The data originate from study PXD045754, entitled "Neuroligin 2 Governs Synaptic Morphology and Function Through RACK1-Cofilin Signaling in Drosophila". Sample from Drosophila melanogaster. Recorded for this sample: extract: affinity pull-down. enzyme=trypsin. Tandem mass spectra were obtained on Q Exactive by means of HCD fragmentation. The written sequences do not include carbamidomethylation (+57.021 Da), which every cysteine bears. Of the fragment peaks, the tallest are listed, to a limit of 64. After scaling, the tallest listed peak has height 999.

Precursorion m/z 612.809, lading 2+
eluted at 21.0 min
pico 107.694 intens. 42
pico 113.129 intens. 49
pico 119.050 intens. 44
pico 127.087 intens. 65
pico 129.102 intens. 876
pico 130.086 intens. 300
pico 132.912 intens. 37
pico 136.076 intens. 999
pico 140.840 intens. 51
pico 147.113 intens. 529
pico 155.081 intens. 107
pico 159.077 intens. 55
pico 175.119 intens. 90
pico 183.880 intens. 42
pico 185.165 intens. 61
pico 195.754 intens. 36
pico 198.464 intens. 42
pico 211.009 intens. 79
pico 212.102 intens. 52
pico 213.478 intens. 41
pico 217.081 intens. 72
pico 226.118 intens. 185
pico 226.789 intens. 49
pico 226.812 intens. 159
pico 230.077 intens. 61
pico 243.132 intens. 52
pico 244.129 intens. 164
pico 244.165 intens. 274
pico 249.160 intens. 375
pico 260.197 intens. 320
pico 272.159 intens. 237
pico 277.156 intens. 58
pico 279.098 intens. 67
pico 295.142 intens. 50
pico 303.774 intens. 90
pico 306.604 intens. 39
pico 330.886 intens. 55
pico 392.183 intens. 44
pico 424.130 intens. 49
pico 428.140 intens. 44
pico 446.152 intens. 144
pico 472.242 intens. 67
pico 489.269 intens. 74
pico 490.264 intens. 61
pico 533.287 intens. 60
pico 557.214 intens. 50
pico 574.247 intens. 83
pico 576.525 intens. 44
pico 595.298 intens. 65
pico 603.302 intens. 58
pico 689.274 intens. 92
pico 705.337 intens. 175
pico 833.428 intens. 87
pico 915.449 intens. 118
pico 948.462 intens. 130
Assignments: 129.102 -> y(1)-H2O, 130.086 -> y(1)-NH3, 136.076 -> immonium Y, 147.113 -> y(1), 217.081 -> internal SE, 230.077 -> internal ND, 244.129 -> internal DK, 249.160 -> a(2), 260.197 -> y(2), 277.156 -> b(2), 279.098 -> internal YD, 392.183 -> b(3), 446.152 -> internal SEND, 472.242 -> y(4)-NH3, 489.269 -> y(4), 705.337 -> y(6), 833.428 -> y(7), 948.462 -> y(8)
Assignment: LYDKSENDLK, secure
PTMs: none | Formula: C53H85N13O20 | Monoisotopic mass: 1223.6034 Da | Explained intensity: 62% | Bond coverage: 6 of 9 | Measured neutral mass: 1223.603 Da | Order not fixed by the main ion series: L1-Y2, S5-E6, N7-D8